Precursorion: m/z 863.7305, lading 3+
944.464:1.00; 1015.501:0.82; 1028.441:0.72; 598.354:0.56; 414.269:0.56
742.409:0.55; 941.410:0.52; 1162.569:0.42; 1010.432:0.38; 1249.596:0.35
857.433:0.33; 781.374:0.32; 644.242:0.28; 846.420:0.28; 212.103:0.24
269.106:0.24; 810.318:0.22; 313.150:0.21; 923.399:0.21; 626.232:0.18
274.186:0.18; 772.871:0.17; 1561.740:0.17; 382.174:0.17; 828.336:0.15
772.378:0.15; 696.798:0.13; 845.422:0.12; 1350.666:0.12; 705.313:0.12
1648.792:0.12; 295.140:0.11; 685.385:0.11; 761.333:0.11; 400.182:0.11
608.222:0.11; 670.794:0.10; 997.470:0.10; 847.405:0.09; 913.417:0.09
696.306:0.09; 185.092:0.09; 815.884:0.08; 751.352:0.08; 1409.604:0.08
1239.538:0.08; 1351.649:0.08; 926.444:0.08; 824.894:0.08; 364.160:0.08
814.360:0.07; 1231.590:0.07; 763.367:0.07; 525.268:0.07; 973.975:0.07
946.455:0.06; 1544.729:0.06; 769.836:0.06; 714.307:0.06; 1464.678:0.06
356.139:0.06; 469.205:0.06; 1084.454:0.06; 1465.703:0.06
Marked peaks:
mz,ion
414.269,y4
598.354,y6 +PS
685.385,y7 +S
742.409,y8 +G
857.433,y9 +D
944.464,y10 +S
1015.501,y11 +A
1162.569,y12 +F
1249.596,y13 +S
1464.678,y15 +NT
1561.740,y16 +P
781.374,y16^2+
1648.792,y17 +S
824.894,y17^2+
269.106,b2 +MH
356.139,b3 +S
644.242,b6 +NSS
828.336,b8 +PS
941.410,b9 +I
1028.441,b10 +S
1239.538,b12 +PN
670.794,b13^2+ +T
714.307,b14^2+ +S
926.444,y10-18
1231.590,y13-18
1544.729,y16-17
772.378,y16-18^2+
815.884,y17-18^2+
626.232,b6-18
810.318,b8-18
923.399,b9-18
1010.432,b10-18
1409.604,b14-18
705.313,b14-18^2+
814.360,b16-18^2+
913.417,a9
185.092,int(SP)
212.103,int(PN)
295.140,int(PNT-18)
313.150,int(PNT)
400.182,int(SPNT)
Candidate peptides:
1. MHSNSSPSISPNTSFASDGSPSPGIK - 0.99
Mods: none | Formula: C108H169N31O41S | Calculated monoisotopic mass: 2588.1813 Da | Precursor error: -4.5 ppm | Bonds covered: 17 of 25 | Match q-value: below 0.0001 | Residues the ladder does not order: M1-H2, N4-S6, P7-S8, P21-S22, P23-K26

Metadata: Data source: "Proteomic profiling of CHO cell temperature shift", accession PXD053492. Source organism: Cricetulus griseus. Sample details: strain: CHO-K1 (monoclonal antibody producing); material: cells; medium: SFM-II; treatment: 37 °C (no shift). Protease used: trypsin. The measurements used Orbitrap Eclipse as the mass spectrometer and HCD for fragmentation.